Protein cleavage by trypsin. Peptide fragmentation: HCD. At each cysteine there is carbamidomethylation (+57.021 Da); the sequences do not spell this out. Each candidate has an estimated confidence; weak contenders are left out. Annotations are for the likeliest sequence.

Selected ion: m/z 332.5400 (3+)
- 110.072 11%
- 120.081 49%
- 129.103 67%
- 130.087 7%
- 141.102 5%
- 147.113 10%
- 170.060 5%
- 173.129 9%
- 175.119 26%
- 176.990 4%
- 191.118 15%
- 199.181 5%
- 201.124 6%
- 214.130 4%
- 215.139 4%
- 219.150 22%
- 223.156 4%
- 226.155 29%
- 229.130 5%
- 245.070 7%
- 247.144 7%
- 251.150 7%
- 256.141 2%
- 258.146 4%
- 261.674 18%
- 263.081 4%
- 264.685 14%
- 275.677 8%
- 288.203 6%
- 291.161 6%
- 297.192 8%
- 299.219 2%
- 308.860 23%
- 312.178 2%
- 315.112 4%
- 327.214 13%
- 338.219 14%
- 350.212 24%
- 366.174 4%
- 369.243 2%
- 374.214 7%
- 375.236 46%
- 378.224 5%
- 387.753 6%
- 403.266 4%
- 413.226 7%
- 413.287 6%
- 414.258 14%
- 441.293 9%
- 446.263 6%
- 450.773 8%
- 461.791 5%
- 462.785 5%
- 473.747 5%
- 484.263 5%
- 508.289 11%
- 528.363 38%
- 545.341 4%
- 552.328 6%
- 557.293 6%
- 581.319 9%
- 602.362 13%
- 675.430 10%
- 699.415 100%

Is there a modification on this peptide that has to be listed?
No, there is none to report.

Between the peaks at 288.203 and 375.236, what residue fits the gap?
Gap: 87.033 | Match: serine (S) | Residue mass: 87.032

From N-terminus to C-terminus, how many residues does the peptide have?
10 residues long.

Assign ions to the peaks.
175.12	y1
288.20	y2
375.24	y3
545.34	y5
602.36	y6
699.42	y7
350.21	y7(2+)
414.26	y8(2+)
462.79	y9(2+)
308.86	y9(3+)
297.19	b3
508.29	b6
141.10	a2
258.15	int. GLS

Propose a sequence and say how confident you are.
APKPGGLSLR, 99%